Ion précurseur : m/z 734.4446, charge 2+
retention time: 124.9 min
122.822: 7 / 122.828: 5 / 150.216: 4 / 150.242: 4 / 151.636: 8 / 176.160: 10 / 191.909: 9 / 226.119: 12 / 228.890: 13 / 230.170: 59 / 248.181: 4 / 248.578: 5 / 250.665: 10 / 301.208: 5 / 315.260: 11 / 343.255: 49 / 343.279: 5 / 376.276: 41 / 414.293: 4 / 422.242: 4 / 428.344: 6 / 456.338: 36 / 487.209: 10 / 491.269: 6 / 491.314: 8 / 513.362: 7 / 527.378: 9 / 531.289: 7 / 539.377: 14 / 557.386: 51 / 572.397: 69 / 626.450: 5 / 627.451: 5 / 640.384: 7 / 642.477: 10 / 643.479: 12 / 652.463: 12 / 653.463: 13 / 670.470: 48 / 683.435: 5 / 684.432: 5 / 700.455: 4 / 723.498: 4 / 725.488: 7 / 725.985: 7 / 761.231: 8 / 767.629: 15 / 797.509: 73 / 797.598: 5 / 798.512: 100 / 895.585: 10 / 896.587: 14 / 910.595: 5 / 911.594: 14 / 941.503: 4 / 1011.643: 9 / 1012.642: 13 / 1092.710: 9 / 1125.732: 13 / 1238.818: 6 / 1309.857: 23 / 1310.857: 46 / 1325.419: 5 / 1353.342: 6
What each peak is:
y4 531.289
y8 941.503
b1 301.208
b2 414.293
b3 527.378
b5 723.498
cleaved tag 230.170
Ranking:
1. (tmt)-AILPVVDNLER [0.90]
Calculated mass: 1466.8660 Da
Precursor error: +5.9 ppm
Intensity explained: 9%
Protein: Protein GrpE (grpE, A0A179W5A5)
Residues: 97-107
Probably co-isolated: (tmt)-LLTLPQPVK(tmt), 2+, precursor 733.99. Ions: y1 376.276, b2 456.338, b3 557.386, y3 572.397, b4 670.470, y4 700.455, y5 797.509, b6 895.585, y6 910.595, y7 1011.643

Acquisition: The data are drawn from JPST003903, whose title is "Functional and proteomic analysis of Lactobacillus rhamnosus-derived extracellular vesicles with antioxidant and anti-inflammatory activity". The specimen is from Lacticaseibacillus rhamnosus. Sample details: strain: BS-Pro-8 (KCTC 15876BP); material: bacterial vesicles (extracellular vesicles and cell-derived vesicles, pooled); method: TMT 6-plex, nano-LC C18, Orbitrap Exploris 480; tmt channels: extracellular vesicles and cell-derived vesicles. Digestion protease: trypsin. Ions fragmented via HCD.